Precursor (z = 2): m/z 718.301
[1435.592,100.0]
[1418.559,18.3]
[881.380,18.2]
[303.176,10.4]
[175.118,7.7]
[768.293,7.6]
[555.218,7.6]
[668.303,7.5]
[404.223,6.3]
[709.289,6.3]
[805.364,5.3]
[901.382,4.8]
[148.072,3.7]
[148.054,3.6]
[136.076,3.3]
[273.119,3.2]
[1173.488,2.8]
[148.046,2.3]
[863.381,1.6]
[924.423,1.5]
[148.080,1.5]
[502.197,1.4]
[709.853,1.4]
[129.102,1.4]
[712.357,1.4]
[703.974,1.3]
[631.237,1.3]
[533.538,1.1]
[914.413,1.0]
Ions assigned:
ion	m/z
y1	175.118
y5	768.293
y6	881.380
b4	555.218
b5	668.303
y6-H2O	863.381
parent-H2O(2+)	709.289
parent	1435.592
Putative peptide: FFMELC(cam)SC(cam)WR
How sure: strong, 90%
Alternative assignments: -
PTMs: carbamidomethylation on C6 and carbamidomethylation on C8; Calculated monoisotopic mass: 1434.5883 Da; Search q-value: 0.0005; Order not fixed by the main ion series: F1-E4, C6-W9

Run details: The analysed material came from Mus musculus. Short-term expanded CD4+ T cells were lysed in n-dodecyl-β-maltoside buffer. Affinity purification was on Strep-Tactin beads with D-biotin elution, then tryptic digestion. Analysis was on an Orbitrap Fusion Lumos using DDA HCD for the spectral library and SWATH-MS for quantification. Experimental condition: material: CD4+ effector T cells; extract: Strep-Tactin affinity purification of PD-1 complexes. Protein digestion was performed with trypsin. The measurements were made on Orbitrap Fusion Lumos. Peaks come from MaxQuant's processed lists, in which most multiply charged fragments are given as 1+.